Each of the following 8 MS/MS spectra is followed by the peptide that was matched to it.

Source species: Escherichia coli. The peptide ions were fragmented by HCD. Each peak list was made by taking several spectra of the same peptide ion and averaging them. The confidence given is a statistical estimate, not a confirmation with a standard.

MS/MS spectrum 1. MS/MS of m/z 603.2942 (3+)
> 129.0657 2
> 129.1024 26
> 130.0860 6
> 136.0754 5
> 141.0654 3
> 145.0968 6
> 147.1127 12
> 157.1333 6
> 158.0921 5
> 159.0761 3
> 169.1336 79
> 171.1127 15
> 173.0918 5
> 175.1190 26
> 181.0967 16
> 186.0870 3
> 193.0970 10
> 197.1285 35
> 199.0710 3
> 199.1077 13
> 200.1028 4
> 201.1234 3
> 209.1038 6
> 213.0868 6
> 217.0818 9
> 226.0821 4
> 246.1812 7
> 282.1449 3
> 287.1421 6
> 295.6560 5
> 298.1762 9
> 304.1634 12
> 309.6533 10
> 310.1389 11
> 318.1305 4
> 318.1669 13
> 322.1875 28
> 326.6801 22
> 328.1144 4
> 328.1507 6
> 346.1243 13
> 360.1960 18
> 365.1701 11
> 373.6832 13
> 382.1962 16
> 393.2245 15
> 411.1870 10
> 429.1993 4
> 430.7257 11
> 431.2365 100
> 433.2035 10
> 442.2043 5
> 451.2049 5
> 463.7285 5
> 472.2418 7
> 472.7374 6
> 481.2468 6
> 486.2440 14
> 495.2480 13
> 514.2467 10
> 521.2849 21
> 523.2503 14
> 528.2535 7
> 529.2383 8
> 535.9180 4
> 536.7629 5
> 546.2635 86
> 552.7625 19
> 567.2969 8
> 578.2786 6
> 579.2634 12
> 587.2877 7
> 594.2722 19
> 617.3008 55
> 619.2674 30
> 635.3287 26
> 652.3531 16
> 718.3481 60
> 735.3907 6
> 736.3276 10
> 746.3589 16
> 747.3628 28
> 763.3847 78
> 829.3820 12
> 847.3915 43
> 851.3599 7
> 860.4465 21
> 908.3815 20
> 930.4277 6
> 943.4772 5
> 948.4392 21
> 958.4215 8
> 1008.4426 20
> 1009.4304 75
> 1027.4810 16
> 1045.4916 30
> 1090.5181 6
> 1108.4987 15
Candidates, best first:
- ALHAQNQPTETAN[+0.9840]AGQR | 99%
Mods: deamidation on N13
Source protein: Selenocysteine-specific elongation factor (selB, P14081)
Taxon: Escherichia coli
Residues whose order the peaks leave open: A1-H3, G15-Q16
Matched peaks:
AG internal: 129.0657
TA-CO internal: 145.0968
a2: 157.1333
y1-NH3: 158.0921
PT-CO internal: 171.1127
TA internal: 173.0918
y1: 175.1190
PT-H2O internal: 181.0967
GQ internal: 186.0870
PT internal: 199.1077
AQ internal: 200.1028
HA internal: 209.1038
b6-NH3++: 309.6533
PTE-H2O internal: 310.1389
b6++: 318.1669
b3: 322.1875
PTE internal: 328.1507
y3: 360.1960
b7-NH3++: 373.6832
b7++: 382.1962
b4: 393.2245
PTET internal: 429.1993
b8++: 430.7257
y4: 431.2365
AQNQ internal: 442.2043
HAQN internal: 451.2049
b9-H2O++: 472.2418
b9-NH3++: 472.7374
b9++: 481.2468
y10-H2O++: 514.2467
b5: 521.2849
y10++: 523.2503
y5-NH3: 529.2383
b10-H2O++: 536.7629
y5: 546.2635
y11-H2O++: 578.2786
y6: 617.3008
b6: 635.3287
y7: 718.3481
a7: 735.3907
b7-NH3: 746.3589
b7: 763.3847
y8-H2O: 829.3820
y8: 847.3915
b8: 860.4465
y9-H2O: 930.4277
b9-H2O: 943.4772
y9: 948.4392
y10-H2O: 1027.4810
y10: 1045.4916

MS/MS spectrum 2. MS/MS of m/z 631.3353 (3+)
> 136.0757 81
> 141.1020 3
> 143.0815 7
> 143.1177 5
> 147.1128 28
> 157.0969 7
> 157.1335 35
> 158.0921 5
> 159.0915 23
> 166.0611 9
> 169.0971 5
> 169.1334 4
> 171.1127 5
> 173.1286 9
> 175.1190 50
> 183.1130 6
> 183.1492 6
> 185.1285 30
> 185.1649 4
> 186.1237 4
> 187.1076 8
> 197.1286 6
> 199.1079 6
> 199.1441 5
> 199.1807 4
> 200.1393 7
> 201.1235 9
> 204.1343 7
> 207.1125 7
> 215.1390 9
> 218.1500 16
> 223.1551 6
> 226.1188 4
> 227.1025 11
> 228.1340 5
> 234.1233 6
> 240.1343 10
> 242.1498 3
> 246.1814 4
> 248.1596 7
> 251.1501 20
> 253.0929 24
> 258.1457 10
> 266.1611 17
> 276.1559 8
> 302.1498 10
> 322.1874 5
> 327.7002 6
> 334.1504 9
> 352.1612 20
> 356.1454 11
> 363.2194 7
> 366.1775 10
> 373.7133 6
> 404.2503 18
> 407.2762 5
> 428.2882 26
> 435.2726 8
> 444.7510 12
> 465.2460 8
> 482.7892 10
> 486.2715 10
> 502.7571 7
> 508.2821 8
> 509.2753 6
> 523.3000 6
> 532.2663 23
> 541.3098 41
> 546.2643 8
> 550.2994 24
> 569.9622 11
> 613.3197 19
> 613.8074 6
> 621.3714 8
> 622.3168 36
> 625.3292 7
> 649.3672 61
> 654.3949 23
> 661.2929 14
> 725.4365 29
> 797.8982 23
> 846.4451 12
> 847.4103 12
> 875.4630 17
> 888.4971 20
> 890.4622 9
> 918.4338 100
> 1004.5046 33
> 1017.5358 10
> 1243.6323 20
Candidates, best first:
- ALIHDVPEEYAIHKEK | 99%
Mods: none
Source protein: D-alanyl-D-alanine carboxypeptidase DacC (dacC, P08506)
Taxon: Escherichia coli
Residues whose order the peaks leave open: A1-L2
Matched peaks:
imm. Y: 136.0757
y1: 147.1128
a2: 157.1335
VP-CO internal: 169.1334
b2: 185.1285
VP internal: 197.1286
PE-CO internal: 199.1079
IH-CO internal: 223.1551
PE internal: 227.1025
IH internal: 251.1501
HD internal: 253.0929
y2-H2O: 258.1457
HK internal: 266.1611
y2: 276.1559
AIH internal: 322.1874
y5++: 327.7002
HDV internal: 352.1612
PEE internal: 356.1454
y6++: 363.2194
IHD internal: 366.1775
b7++: 373.7133
y3: 404.2503
a4: 407.2762
b4: 435.2726
y7++: 444.7510
IHDV internal: 465.2460
b9++: 502.7571
IHKE internal: 508.2821
y8++: 509.2753
y4-H2O: 523.3000
y13+++: 532.2663
y4: 541.3098
b5: 550.2994
y14+++: 569.9622
y10-H2O++: 613.3197
y10-NH3++: 613.8074
a6: 621.3714
y10++: 622.3168
precursor-H2O+++: 625.3292
b6: 649.3672
y5: 654.3949
y6: 725.4365
y13++: 797.8982
b8: 875.4630
y7: 888.4971
b9: 1004.5046
y8: 1017.5358
y10: 1243.6323

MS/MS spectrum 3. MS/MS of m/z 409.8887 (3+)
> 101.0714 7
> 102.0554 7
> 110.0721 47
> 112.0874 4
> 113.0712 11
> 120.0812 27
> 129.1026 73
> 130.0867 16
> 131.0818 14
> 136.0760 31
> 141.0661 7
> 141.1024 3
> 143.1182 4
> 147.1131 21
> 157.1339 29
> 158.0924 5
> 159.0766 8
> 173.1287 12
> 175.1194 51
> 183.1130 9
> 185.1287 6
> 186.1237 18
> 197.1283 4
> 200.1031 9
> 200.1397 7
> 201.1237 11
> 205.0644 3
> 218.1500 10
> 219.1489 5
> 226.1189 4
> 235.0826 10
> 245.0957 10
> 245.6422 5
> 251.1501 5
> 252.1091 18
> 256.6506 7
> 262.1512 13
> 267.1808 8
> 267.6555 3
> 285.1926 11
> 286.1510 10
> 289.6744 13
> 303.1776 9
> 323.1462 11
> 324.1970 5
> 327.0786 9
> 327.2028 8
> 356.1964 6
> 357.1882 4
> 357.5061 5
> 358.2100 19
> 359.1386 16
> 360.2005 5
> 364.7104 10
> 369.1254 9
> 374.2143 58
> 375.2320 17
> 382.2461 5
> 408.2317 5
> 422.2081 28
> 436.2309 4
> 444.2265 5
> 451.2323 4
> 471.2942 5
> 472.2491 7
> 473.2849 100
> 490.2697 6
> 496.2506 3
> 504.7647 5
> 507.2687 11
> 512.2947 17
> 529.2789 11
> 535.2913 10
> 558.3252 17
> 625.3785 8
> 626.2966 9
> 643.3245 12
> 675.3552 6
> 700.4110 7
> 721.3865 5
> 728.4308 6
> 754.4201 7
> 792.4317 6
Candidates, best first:
- ALNHAVSLGM[+15.9949]AK | 99%
Mods: oxidation on M10
Source protein: 7-cyano-7-deazaguanine synthase (queC, P77756)
Taxon: Escherichia coli
Residues whose order the peaks leave open: A1-L2, N3-H4, V6-S7, G9-M10
Matched peaks:
imm. H: 110.0721
y1-H2O: 129.1026
y1-NH3: 130.0867
y1: 147.1131
a2: 157.1339
b2: 185.1287
y2-H2O: 200.1397
y2-NH3: 201.1237
y2: 218.1500
y4-CH4SO: 358.2100
a4: 408.2317
y4: 422.2081
b4: 436.2309
y5-CH4SO: 471.2942
b5: 507.2687
y5: 535.2913
y6-CH4SO: 558.3252
b7-H2O: 675.3552
y7: 721.3865
y8-CH4SO: 728.4308
y8: 792.4317

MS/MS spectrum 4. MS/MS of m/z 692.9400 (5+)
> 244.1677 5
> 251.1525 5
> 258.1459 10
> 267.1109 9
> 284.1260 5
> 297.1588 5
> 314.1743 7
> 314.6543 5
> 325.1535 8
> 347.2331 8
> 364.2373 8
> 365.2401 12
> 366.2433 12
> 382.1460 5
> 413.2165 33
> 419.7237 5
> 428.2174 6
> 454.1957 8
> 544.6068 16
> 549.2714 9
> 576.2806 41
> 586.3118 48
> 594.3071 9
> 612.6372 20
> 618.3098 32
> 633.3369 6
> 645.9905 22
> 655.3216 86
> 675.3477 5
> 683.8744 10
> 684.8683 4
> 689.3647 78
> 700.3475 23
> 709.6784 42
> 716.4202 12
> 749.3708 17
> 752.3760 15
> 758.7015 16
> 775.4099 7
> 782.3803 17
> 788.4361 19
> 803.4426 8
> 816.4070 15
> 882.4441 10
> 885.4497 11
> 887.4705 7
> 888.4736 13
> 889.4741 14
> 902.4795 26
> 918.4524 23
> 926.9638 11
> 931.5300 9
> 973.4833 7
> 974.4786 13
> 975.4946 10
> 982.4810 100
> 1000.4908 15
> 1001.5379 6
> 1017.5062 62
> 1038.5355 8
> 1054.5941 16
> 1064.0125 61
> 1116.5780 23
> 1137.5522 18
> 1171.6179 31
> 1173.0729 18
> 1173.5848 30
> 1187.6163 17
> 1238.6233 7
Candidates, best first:
- AEKKQWHETLHDQFGQYFAVDNVLYHEK | 90%
Mods: none
Source protein: Polyamine aminopropyltransferase (speE, P09158)
Taxon: Escherichia coli
Residues whose order the peaks leave open: A1-D12, F14-G15, H26-K28
Matched peaks:
LH internal: 251.1525
y2-H2O: 258.1459
HE internal: 267.1109
y3: 413.2165
VDNV internal: 428.2174
b13+++: 544.6068
y4: 576.2806
y10++: 594.3071
b15+++: 612.6372
b16+++: 655.3216
y5: 689.3647
b17+++: 709.6784
y12++: 749.3708
b12++: 752.3760
b18+++: 758.7015
b19+++: 782.3803
y6: 788.4361
b13++: 816.4070
y7-NH3: 885.4497
y7: 902.4795
b15++: 918.4524
b16-H2O++: 973.4833
b16++: 982.4810
y8: 1017.5062
b17++: 1064.0125
y9: 1116.5780
b18++: 1137.5522
b19++: 1173.0729
b19++ isotope: 1173.5848
y10: 1187.6163

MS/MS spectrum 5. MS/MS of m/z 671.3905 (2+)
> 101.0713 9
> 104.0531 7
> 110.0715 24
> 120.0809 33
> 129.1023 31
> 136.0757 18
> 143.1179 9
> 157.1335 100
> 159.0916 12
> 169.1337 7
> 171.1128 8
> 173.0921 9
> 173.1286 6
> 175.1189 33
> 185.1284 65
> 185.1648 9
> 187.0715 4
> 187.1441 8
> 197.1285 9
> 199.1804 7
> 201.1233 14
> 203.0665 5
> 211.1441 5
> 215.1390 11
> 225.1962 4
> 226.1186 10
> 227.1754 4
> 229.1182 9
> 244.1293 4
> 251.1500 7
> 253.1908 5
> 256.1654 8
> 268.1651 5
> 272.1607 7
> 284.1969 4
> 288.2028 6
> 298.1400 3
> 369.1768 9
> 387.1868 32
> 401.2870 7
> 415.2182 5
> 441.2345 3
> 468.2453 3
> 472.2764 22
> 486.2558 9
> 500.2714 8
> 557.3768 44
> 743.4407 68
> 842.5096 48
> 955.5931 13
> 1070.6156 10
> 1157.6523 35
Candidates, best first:
- AISDLVADGVLIR | 99%
Mods: none
Source protein: Probable fructoselysine utilization operon transcriptional repressor (frlR, P45544)
Taxon: Escherichia coli
Residues whose order the peaks leave open: A1-I2, A7-D8, G9-V10
Matched peaks:
VA-CO internal: 143.1179
a2: 157.1335
VA internal: 171.1128
IS-CO internal: 173.1286
y1: 175.1189
b2: 185.1284
AD internal: 187.0715
LI-CO internal: 199.1804
IS internal: 201.1233
SD internal: 203.0665
LI internal: 227.1754
DL internal: 229.1182
b3: 272.1607
LVA internal: 284.1969
y2: 288.2028
b4-H2O: 369.1768
b4: 387.1868
y3: 401.2870
SDLV internal: 415.2182
a5: 472.2764
b5: 500.2714
y5: 557.3768
y7: 743.4407
y8: 842.5096
y9: 955.5931
y10: 1070.6156
y11: 1157.6523

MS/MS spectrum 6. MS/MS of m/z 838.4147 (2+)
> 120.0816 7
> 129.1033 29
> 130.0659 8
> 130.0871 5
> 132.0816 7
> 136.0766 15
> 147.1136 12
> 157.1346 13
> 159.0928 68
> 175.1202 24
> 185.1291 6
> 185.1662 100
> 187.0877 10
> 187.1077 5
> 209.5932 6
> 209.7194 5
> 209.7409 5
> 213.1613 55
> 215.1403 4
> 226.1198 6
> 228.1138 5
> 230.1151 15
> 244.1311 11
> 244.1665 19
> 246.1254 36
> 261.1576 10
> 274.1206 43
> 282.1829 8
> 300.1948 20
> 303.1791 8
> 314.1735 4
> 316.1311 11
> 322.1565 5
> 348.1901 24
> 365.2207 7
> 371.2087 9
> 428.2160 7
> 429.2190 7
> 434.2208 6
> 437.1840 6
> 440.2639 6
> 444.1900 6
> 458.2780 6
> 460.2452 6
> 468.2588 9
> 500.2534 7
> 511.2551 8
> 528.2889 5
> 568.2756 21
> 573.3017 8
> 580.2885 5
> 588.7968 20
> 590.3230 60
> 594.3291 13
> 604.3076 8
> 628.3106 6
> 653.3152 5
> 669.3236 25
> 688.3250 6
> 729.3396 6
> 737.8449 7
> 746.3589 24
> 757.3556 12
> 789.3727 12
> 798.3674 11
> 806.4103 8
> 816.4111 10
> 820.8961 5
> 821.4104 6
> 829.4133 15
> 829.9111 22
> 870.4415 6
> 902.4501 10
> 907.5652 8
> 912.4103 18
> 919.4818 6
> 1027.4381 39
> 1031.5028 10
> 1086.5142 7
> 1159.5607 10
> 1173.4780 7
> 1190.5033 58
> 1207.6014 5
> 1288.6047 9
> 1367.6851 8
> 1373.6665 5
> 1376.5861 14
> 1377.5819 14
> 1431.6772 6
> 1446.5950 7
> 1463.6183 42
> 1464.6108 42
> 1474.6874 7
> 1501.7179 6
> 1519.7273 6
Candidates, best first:
- AIWEQELTDMRQR | 99%
Mods: none
Source protein: Aspartate aminotransferase (aspC, P00509)
Taxon: Escherichia coli
Residues whose order the peaks leave open: A1-I2, T8-D9, M10-R11
Matched peaks:
a2: 157.1346
imm. W: 159.0928
y1: 175.1202
b2: 185.1291
y2: 303.1791
b3: 371.2087
IWE internal: 429.2190
WEQ internal: 444.1900
y7++: 460.2452
b4: 500.2534
y4-NH3: 573.3017
y9-NH3++: 580.2885
y9++: 588.7968
y4: 590.3230
b5: 628.3106
y10++: 653.3152
y5-NH3: 688.3250
y11-NH3++: 737.8449
y11++: 746.3589
b6: 757.3556
y6-NH3: 789.3727
precursor-H2O++: 829.4133
precursor-NH3++: 829.9111
b7: 870.4415
y7-NH3: 902.4501
y7: 919.4818
y8-NH3: 1031.5028
b9: 1086.5142
y9-NH3: 1159.5607
y10-NH3: 1288.6047
b11: 1373.6665
y11-NH3: 1474.6874
b12: 1501.7179

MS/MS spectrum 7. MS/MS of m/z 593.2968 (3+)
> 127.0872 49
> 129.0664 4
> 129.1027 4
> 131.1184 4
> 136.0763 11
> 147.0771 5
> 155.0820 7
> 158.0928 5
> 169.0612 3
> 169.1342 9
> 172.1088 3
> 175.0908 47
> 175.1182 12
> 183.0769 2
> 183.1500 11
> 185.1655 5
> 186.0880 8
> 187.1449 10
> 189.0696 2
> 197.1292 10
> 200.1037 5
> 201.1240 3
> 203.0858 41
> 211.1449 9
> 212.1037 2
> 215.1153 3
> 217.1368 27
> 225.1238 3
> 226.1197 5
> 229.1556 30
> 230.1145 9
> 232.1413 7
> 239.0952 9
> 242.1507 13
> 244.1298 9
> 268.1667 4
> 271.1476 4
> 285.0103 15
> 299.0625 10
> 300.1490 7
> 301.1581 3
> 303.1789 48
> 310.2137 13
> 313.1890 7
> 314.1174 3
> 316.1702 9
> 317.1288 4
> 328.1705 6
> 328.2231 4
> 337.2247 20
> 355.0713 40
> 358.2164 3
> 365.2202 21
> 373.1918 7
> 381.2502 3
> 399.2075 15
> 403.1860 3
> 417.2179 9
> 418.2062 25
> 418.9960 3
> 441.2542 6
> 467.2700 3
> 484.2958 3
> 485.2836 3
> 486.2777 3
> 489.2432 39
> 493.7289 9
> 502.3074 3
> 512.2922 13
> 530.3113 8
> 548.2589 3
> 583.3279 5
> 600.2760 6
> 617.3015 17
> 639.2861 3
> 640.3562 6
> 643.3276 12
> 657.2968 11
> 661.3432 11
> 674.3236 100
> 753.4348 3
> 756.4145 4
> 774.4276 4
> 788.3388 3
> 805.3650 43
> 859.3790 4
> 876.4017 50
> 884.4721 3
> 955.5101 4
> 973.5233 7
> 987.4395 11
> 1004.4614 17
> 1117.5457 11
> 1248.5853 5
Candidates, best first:
- AMLTLMLQAMGQADAGR | 99%
Mods: none
Source protein: Uncharacterized protein YecF (yecF, P0AD07)
Taxon: Escherichia coli
Residues whose order the peaks leave open: A1-M2
Matched peaks:
AG internal: 129.0664
y1-NH3: 158.0928
QA-CO internal: 172.1088
a2: 175.0908
y1: 175.1182
GQ internal: 186.0880
MG internal: 189.0696
QA internal: 200.1037
b2: 203.0858
y2-NH3: 215.1153
y2: 232.1413
LQ internal: 242.1507
y6-H2O++: 300.1490
y3: 303.1789
LTL-H2O internal: 310.2137
LQA internal: 313.1890
b3: 316.1702
MGQ internal: 317.1288
LTL internal: 328.2231
LML internal: 358.2164
MLQ internal: 373.1918
b4-H2O: 399.2075
y8++: 403.1860
b4: 417.2179
y4: 418.2062
LMLQ internal: 486.2777
y5: 489.2432
y10-H2O++: 493.7289
b5-H2O: 512.2922
y6-NH3: 600.2760
y6: 617.3015
b6-H2O: 643.3276
y7-NH3: 657.2968
b6: 661.3432
y7: 674.3236
b7-H2O: 756.4145
b7: 774.4276
y8-NH3: 788.3388
y8: 805.3650
y9-NH3: 859.3790
y9: 876.4017
b8-H2O: 884.4721
b9-H2O: 955.5101
b9: 973.5233
y10-NH3: 987.4395
y10: 1004.4614
y11: 1117.5457
y12: 1248.5853

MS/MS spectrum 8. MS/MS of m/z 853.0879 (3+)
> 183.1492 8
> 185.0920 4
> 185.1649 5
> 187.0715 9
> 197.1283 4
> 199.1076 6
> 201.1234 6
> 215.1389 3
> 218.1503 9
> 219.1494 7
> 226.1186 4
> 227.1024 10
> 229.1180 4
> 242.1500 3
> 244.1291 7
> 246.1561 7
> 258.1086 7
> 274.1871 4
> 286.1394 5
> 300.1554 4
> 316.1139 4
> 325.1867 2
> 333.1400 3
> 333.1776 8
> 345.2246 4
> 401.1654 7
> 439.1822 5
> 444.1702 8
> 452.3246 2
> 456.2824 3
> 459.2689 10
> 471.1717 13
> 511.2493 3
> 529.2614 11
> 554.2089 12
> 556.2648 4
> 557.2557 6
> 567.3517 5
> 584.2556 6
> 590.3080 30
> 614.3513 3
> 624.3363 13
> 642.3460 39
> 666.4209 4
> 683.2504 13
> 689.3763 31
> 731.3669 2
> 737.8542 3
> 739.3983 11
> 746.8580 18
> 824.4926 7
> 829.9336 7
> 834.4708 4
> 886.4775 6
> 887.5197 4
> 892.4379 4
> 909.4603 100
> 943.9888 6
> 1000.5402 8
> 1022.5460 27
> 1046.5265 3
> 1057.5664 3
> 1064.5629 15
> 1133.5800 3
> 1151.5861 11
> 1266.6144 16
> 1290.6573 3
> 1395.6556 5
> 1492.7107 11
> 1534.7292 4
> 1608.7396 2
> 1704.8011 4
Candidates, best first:
- ADVDKLPIPDPEDELGYVMN[+0.9840]AVR | 99%
Mods: deamidation on N20
Source protein: Uroporphyrinogen decarboxylase (hemE, P29680)
Taxon: Escherichia coli
Residues whose order the peaks leave open: A1-D2, I8-D10, P11-E12, D13-E14, L15-N20, V22-R23
Matched peaks:
b2: 187.0715
y2: 274.1871
b3: 286.1394
ELG internal: 300.1554
y3: 345.2246
b4: 401.1654
PDPE internal: 439.1822
KLPI internal: 452.3246
VDKL internal: 456.2824
PEDE internal: 471.1717
b5-H2O: 511.2493
b5: 529.2614
PDPED internal: 554.2089
PEDEL internal: 584.2556
a6: 614.3513
b6-H2O: 624.3363
b6: 642.3460
PDPEDE internal: 683.2504
b7: 739.3983
b8-H2O: 834.4708
b10: 1064.5629
b12: 1290.6573
b14: 1534.7292